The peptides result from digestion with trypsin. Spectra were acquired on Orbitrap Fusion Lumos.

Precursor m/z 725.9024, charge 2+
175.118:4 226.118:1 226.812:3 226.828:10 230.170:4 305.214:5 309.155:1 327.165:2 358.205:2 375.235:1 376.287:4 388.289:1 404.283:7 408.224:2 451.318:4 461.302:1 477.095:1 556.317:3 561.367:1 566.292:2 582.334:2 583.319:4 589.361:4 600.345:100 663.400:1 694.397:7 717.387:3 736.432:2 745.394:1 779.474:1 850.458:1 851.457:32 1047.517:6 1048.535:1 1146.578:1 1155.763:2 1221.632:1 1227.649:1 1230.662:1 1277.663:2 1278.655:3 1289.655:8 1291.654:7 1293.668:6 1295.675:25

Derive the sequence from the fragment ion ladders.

Precursor at m/z 725.9024 and 2+, hence neutral mass 1449.790 Da.

y-ion series, C-terminus onward, starting at 19.018 (water plus a proton):
y1 175.118: +156.100 = R
y3 375.235: +200.117 = a gap, perhaps L/I + S, or T + V
y5 600.345: +225.110 = a gap, perhaps P + Q
y ion 1047.517: +447.172 = a gap of unknown composition
The whole peptide (MH+) lies 403.28 above the last y ion, matching V with the terminal +304.21

Reading the b ions from the N-terminus, with a proton (1.007) as the start:
b1 404.283: +403.276 = V with the terminal +304.21
b2 461.302: +57.019 = G
b3 589.361: +128.059 = Q
b4 736.432: +147.071 = F
b5 851.457: +115.025 = D

Together the steps give [TMTpro]-VGQFD[gap 225.110][gap 200.117]R, with each open stretch written as its mass.

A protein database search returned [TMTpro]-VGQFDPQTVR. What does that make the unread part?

225.110 = PQ (calculated 225.111)
200.117 = TV (calculated 200.116)
Its calculated mass is 1449.790 Da, and the precursor gives 1449.790.

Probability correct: 99%
Peak annotations: y5 = 600.345, b5 = 851.457, b1 = 404.283, y9 = 1047.517, tag ion = 305.214, y5-NH3 = 583.319, b3 = 589.361, a1 = 376.287, y1 = 175.118, prec-NH3²⁺ = 717.387, internal-PQT = 327.165, b4 = 736.432, y5-H2O = 582.334, y3-NH3 = 358.205, y3 = 375.235, b2 = 461.302, internal-PQ = 226.118, internal-PQT-H2O = 309.155, a3 = 561.367